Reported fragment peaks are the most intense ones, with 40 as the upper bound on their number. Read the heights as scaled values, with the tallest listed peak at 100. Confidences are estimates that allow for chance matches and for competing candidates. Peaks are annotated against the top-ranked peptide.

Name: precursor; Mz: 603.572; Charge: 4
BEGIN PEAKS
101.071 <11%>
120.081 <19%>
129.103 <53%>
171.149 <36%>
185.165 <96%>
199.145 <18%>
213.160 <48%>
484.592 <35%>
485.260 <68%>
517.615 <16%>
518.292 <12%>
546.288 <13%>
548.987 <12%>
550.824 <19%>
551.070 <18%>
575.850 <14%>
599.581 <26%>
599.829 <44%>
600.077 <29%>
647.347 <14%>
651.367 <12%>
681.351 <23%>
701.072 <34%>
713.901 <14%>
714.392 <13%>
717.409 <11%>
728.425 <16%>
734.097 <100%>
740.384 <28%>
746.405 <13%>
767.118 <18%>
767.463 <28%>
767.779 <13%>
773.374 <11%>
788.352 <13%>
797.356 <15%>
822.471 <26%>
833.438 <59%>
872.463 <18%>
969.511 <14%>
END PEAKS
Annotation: {"546.29": "y(5)", "746.41": "y(7) +SL", "833.44": "y(8) +S", "740.38": "b(13)^2+", "129.10": "y(1)-H2O", "120.08": "immonium F"}
What it could be:
1) DNKKFTFAGKDNIVSSLDNVAK	low
Neutral mass: 2410.259 Da

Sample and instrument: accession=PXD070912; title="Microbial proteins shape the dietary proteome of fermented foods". Cleaved with trypsin. The peptide ions were fragmented by HCD; the mass spectrometer was Orbitrap Exploris 480.